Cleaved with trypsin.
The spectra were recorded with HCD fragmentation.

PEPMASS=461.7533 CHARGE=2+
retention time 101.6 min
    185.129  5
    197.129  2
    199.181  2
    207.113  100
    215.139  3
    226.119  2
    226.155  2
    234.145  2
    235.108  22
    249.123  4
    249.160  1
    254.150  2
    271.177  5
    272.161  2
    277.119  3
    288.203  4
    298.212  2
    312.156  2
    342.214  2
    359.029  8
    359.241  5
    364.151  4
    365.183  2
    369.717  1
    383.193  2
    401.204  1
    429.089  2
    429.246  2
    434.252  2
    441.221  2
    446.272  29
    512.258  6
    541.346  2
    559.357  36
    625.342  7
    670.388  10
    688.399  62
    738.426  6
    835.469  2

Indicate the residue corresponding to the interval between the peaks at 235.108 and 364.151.
Spacing 129.043 -> glutamate (E), residue mass 129.043.

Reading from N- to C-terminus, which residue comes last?
That is arginine (R).

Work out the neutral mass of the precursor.
Multiplying (m/z − 1.00728) by 2 gives a neutral mass of 921.492 Da.

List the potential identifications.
{"SFELSAIR": "99%"}

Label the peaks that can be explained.
185.13 (int AI), 207.11 (a2), 235.11 (b2), 249.12 (int FE-CO), 254.15 (int LSA-H2O), 271.18 (y2-NH3), 272.16 (int LSA), 277.12 (int FE), 288.20 (y2), 342.21 (y3-NH3), 359.24 (y3), 364.15 (b3), 401.20 (int ELSA), 429.25 (y4-NH3), 446.27 (y4), 541.35 (y5-H2O), 559.36 (y5), 670.39 (y6-H2O), 688.40 (y6), 835.47 (y7)

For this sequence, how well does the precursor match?
Since the calculated m/z is 461.7533, the error works out to +0.1 ppm.

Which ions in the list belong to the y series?
y2, y3, y4, y5, y6 and y7.